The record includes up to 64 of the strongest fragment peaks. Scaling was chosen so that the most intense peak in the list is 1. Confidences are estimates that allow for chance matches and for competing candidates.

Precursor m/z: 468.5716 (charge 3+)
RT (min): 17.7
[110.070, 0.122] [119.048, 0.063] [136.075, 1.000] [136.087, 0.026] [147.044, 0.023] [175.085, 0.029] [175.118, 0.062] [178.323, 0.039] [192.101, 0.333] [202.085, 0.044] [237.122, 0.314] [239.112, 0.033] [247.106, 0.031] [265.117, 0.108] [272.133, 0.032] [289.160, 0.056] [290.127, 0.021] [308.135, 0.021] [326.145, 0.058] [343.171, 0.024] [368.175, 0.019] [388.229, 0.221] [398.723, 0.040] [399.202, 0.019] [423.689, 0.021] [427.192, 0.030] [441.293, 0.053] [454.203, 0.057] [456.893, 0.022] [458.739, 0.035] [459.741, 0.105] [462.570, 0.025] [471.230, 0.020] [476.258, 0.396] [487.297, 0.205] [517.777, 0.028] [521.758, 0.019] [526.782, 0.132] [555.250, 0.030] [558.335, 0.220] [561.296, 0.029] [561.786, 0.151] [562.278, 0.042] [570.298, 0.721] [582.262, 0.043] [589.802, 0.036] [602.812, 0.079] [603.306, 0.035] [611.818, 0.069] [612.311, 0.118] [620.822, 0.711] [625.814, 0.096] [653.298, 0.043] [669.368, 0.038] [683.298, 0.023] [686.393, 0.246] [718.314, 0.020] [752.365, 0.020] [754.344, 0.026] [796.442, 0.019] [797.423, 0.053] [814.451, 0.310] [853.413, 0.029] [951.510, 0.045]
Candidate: YTSTHQQAVVNR, very high
Mods: none
Elemental formula: C59H94N20O20
Monoisotopic mass: 1402.6953 Da
Mass error: -1.7 ppm
Share of listed intensity explained: 80%
Cleavages seen: 11 of 11
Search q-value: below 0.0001
Specificity: one end was not made by the enzyme
Order taken from the database: none
Peak assignments: imm. Y = 136.075; y10++ = 570.298; y11++ = 620.822; y8++ = 476.258; a2 = 237.122; y7 = 814.451; y6 = 686.393; y3 = 388.229; y5 = 558.335; y4 = 487.297; y10-NH3++ = 561.786; y9++ = 526.782; imm. H = 110.070; y11-NH3++ = 612.311; b2 = 265.117; y11-H2O++ = 611.818; y1 = 175.118; internal-STH = 326.145; internal-STHQ = 454.203; y2 = 289.160; y7-NH3 = 797.423; y8 = 951.510; y6-NH3 = 669.368; internal-TH = 239.112; y2-NH3 = 272.133; b2-H2O = 247.106; internal-TSTH = 427.192; y10-H2O++ = 561.296; y9-H2O++ = 517.777; precursor-H2O+++ = 462.570; internal-STH-H2O = 308.135; b7++ = 423.689; b6 = 718.314

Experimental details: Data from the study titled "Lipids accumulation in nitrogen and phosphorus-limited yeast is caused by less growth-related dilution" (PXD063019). The study covers Yarrowia lipolytica and Rhodotorula toruloides. Experimental condition: strain: IFO0880; material: cells; method: label-free data-dependent acquisition, Orbitrap Fusion Lumos. Digestion was done with trypsin. The peptide ions were fragmented by HCD.